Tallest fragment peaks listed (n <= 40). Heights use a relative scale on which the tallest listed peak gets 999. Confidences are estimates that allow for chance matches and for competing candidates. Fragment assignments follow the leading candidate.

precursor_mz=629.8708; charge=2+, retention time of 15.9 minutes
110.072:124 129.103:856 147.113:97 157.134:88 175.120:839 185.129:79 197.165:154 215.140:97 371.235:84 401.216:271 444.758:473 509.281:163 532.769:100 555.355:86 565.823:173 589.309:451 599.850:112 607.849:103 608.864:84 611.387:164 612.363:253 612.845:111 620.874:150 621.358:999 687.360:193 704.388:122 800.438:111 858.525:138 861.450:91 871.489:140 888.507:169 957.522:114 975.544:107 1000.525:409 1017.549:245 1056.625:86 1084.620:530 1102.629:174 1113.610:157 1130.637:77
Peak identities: y1 (175.120); y3 (401.216); y5 (704.388); y7 (888.507); y7^2+ (444.758); y8 (1017.549); y8^2+ (509.281); y9 (1130.637); y9^2+ (565.823); b3 (371.235); b5 (555.355); b7 (858.525); b9 (1084.620); y5-NH3 (687.360); y6-NH3 (800.438); y7-NH3 (871.489); y8-NH3 (1000.525); y9-NH3 (1113.610); a9 (1056.625); precursor-NH3^2+ (621.358); internal-AI-CO (157.134); internal-AI (185.129)
Possible sequences:
1) KIEAIFRPER	near certain, 99%
Elemental formula: C57H95N17O15; Theoretical neutral mass: 1257.7194 Da; Mass error: +6.1 ppm; Explained intensity: 63%; Cleavages seen: 6 of 9; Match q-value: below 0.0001; Protein's organism: Methanococcus maripaludis

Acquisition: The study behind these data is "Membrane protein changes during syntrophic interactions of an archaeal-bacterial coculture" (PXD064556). Organisms in this study: Nitratidesulfovibrio vulgaris str. Hildenborough and Methanococcus maripaludis S2. Sample conditions: material: whole cells; medium: CCMA medium, anaerobic, 37 °C; time: stationary phase. Digestion protease: trypsin. Instrument: Orbitrap Exploris 480, HCD.